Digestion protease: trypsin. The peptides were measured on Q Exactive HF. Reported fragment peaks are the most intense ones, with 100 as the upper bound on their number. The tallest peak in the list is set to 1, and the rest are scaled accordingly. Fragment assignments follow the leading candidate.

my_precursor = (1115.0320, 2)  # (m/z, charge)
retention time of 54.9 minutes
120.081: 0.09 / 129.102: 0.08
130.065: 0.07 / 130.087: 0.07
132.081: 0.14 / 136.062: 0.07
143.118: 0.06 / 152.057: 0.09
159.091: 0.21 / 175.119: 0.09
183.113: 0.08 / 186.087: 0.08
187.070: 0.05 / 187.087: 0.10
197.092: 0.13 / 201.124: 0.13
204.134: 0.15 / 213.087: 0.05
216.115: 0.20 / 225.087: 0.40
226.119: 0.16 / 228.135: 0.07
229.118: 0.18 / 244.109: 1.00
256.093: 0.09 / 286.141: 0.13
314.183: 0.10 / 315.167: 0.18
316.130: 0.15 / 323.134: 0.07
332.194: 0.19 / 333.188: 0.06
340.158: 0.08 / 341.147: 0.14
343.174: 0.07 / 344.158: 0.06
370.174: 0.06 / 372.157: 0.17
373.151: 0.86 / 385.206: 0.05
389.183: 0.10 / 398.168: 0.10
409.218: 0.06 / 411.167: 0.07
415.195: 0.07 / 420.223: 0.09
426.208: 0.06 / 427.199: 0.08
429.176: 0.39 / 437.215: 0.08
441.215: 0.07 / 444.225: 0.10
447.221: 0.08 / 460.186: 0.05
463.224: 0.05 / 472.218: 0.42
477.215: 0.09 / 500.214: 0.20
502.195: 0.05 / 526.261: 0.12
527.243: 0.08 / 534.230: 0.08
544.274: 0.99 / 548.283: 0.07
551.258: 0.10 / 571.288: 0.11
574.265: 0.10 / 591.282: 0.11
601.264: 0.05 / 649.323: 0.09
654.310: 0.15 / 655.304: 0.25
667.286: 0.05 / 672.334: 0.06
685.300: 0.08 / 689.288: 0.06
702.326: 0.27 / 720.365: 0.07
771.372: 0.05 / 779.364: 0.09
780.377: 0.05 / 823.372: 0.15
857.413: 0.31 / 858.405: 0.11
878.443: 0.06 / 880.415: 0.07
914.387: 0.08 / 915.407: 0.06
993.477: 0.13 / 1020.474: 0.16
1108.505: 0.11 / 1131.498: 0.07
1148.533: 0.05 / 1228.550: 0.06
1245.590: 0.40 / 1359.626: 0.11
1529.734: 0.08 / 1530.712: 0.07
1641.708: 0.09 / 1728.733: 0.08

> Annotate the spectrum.
244.109 [b2], 544.274 [y5], 373.151 [b3], 472.218 [b4], 1245.590 [y11], 857.413 [y8], 702.326 [PQYGQQ internal], 655.304 [y6-NH3], 159.091 [imm(W)], 216.115 [a2], 332.194 [y3], 229.118 [EV internal], 315.167 [y3-NH3], 1020.474 [y9], 226.119 [PQ internal], 316.130 [WE internal], 204.134 [y2], 341.147 [QPD internal], 286.141 [VEG internal], 993.477 [y18^2+], 201.124 [EV-CO internal], 526.261 [y5-H2O], 571.288 [b5], 1359.626 [y12], 444.225 [a4], 314.183 [y3-H2O], 574.265 [PQYGQ internal], 389.183 [PQY internal], 398.168 [PDQG internal], 1529.734 [y14], 527.243 [y5-NH3], 447.221 [y4], 129.102 [y1-H2O], 186.087 [GQ internal], 228.135 [IN internal], 415.195 [WEV internal], 1131.498 [y10-NH3], 130.087 [y1-NH3], 672.334 [y6], 1228.550 [y11-NH3], 187.070 [EG internal], 1148.533 [y10], 213.087 [PD internal], 385.206 [VVEG internal]

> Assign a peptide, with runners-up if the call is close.
GWEVVEGINPQYGQQPDQGK (confidence 99%)